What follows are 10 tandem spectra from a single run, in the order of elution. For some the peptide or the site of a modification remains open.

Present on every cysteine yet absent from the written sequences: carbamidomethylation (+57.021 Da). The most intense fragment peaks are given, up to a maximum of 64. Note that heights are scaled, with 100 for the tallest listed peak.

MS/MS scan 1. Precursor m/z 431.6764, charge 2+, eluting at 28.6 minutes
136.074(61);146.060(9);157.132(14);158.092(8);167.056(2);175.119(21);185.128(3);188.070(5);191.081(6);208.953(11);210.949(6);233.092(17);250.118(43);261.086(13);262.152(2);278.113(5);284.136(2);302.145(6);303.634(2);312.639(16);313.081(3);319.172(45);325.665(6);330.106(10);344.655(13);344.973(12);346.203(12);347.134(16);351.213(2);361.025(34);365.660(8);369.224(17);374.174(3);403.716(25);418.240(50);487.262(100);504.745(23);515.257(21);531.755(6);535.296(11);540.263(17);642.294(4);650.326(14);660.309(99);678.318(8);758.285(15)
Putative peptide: NYS[Phospho]VGSR
Certainty: 99%
Runners-up: -
Monoisotopic mass: 861.3382 Da
Peak annotations: y5-H3PO4 = 487.262; immonium Y = 136.074; y4 = 418.240; y3 = 319.172; a2 = 250.118; y1 = 175.119; b3-H3PO4 = 347.134; y6-H3PO4 = 650.326; b2-NH3 = 261.086; y1-NH3 = 158.092; y3-NH3 = 302.145; y6-H3PO4^2 = 325.665; b2 = 278.113; y2 = 262.152

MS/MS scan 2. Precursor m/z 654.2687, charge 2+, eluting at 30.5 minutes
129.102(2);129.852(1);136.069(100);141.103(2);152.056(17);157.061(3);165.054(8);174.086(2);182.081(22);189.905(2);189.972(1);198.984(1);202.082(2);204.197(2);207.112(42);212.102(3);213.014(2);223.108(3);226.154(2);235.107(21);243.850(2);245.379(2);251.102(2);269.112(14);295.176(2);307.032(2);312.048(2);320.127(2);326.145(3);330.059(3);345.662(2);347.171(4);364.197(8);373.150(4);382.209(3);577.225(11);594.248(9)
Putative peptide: YASS[Phospho]PKPNNSY
Certainty: 50%
Runners-up: YAS[Phospho]SPKPNNSY 10%
Localization is not certain.
Peak annotations (first sequence): a2 = 207.112; y1 = 182.081; b2 = 235.107; y2 = 269.112; y5-NH3 = 577.225; y5 = 594.248; int PNN = 326.145; y2-H2O = 251.102

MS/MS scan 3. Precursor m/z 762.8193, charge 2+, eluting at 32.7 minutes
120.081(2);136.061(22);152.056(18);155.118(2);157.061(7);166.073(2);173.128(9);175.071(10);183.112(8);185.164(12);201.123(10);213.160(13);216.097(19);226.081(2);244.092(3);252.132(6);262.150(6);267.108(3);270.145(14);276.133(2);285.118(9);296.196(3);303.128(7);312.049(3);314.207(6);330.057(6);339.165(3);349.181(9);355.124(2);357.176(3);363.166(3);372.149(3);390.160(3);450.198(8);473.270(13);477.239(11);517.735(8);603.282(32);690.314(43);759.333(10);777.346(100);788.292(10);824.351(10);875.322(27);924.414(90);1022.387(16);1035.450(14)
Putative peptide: LSSSQFSSGS[Phospho]QSSR
Certainty: 95%
Runners-up: -
Monoisotopic mass: 1523.6253 Da
Peak annotations: y8-H3PO4 = 777.346; y9-H3PO4 = 924.414; y7-H3PO4 = 690.314; y6-H3PO4 = 603.282; y8 = 875.322; int SQ = 216.097; y9 = 1022.387; b3-H2O = 270.145; y4 = 477.239; y7 = 788.292; b2 = 201.123; int SS = 175.071; y3 = 349.181; a2 = 173.128; int SSQ-H2O = 285.118; b2-H2O = 183.112; int SSQF = 450.198; int SS-H2O = 157.061; int SSQ = 303.128; y2 = 262.150; int SSSQ = 390.160; b4-H2O = 357.176; int SQF = 363.166; immonium F = 120.081; int QF = 276.133

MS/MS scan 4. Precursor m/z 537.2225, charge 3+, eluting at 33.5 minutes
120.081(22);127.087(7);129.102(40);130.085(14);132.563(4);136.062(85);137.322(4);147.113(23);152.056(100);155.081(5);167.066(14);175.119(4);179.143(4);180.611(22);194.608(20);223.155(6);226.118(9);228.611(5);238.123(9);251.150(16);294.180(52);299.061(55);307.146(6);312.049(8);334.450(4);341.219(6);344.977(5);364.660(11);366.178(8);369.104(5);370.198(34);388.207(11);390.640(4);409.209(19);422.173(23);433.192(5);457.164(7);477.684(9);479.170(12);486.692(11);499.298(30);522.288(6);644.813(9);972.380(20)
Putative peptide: HIHSSS[Phospho]DDEIDFK
Certainty: 60%
Runners-up: HIHSS[Phospho]SDDEIDFK 25%; HIHS[Phospho]SSDDEIDFK 15%
Localization is not certain.
Peak annotations (first sequence): y2 = 294.180; y1-H2O = 129.102; b3-H2O = 370.198; y1 = 147.113; immonium F = 120.081; b3^2 = 194.608; y3 = 409.209; b2 = 251.150; y1-NH3 = 130.085; b3 = 388.207; b4^2 = 238.123; y4 = 522.288; a2 = 223.155

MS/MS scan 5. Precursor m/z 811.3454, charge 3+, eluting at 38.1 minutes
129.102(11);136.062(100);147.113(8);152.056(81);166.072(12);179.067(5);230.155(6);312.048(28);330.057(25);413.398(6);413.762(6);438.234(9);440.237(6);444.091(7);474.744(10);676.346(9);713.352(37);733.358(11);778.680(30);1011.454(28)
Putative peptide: RAETFAGYDCT[Phospho]NSPTKN[Deamidated]GSFK
Certainty: 75%
Runners-up: RAETFAGYDCT[Phospho]N[Deamidated]SPTKNGSFK 5%
Peak annotations (first sequence): prec-H3PO4^3 = 778.680; b9 = 1011.454; y1-H2O = 129.102; b7 = 733.358; y9-H2O^2 = 474.744; b6 = 676.346; y4 = 438.234; y1 = 147.113; y8^2 = 440.237

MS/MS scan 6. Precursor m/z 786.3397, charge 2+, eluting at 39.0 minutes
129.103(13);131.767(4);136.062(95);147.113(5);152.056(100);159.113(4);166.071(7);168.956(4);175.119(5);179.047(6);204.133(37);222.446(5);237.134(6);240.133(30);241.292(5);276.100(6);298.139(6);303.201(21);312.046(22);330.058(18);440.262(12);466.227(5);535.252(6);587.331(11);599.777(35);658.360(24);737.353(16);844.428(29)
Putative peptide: ASVES[Phospho]SSGEAFHVGK
Certainty: 30%
Runners-up: ASVESSS[Phospho]GEAFHVGK 25%; ASVESS[Phospho]SGEAFHVGK 25%; AS[Phospho]VESSSGEAFHVGK 15%
Localization is not certain.
Peak annotations (first sequence): y2 = 204.133; b3-H2O = 240.133; y8 = 844.428; y6 = 658.360; y3 = 303.201; prec-H3PO4^2 = 737.353; y1-H2O = 129.103; y4 = 440.262; y5 = 587.331; y9^2 = 466.227; y1 = 147.113

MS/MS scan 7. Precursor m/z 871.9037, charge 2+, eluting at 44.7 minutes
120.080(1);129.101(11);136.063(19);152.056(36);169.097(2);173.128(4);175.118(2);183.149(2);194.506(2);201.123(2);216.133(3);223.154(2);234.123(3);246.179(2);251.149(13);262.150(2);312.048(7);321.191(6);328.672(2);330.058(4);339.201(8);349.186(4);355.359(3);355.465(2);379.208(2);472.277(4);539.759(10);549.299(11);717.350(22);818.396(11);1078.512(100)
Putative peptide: TVSS[Phospho]PIPYTPSPSSSR
Certainty: 70%
Runners-up: TVS[Phospho]SPIPYTPSPSSSR 20%
Localization is not certain.
Peak annotations (first sequence): y10 = 1078.512; y7 = 717.350; y8 = 818.396; y10^2 = 539.759; a2 = 173.128; y1 = 175.118; b2 = 201.123; y2 = 262.150

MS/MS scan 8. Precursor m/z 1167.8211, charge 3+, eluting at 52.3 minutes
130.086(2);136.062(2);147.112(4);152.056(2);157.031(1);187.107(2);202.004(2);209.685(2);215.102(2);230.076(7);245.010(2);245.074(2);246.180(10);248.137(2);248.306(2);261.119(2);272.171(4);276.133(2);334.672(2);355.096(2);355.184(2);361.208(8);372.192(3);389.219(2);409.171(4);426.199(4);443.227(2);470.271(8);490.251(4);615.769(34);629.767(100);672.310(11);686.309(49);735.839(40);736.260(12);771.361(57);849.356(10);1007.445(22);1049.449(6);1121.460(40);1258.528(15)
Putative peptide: no peptide assigned

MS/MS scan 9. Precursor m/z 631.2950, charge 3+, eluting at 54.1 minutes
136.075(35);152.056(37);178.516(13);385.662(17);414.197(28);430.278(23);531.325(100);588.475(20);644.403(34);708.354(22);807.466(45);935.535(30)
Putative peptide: RAS[Phospho]GEM[Oxidation]ASAQYITAALR
Certainty: 45%
Runners-up: RASGEM[Oxidation]AS[Phospho]AQYITAALR 45%
Localization is not certain.
Peak annotations (first sequence): y5 = 531.325; y7 = 807.466; immonium Y = 136.075; y6 = 644.403; y8 = 935.535; y4 = 430.278

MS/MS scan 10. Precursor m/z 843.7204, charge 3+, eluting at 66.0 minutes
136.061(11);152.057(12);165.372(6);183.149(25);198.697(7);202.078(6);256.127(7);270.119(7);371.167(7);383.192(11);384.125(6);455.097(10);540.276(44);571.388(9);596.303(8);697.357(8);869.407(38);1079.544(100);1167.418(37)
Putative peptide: GPLTS[Phospho]GSDEENVALPLGDNVLTHN
Certainty: 40%
Runners-up: GPLTSGS[Phospho]DEENVALPLGDNVLTHN 30%; GPLT[Phospho]SGSDEENVALPLGDNVLTHN 20%
Localization is not certain.
Peak annotations (first sequence): y10 = 1079.544; y10^2 = 540.276; y8 = 869.407; b11 = 1167.418; int PLGD = 383.192; int PLGDNV = 596.303; y6 = 697.357; y2 = 270.119; y3 = 371.167

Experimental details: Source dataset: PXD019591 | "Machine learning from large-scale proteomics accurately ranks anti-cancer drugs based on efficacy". Origin (species): Homo sapiens. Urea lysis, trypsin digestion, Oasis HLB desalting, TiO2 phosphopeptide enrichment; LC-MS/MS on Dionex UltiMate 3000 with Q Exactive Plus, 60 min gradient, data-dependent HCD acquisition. Sample conditions: material: cancer cell line. Proteolysis: trypsin. MS/MS acquired on Q Exactive Plus.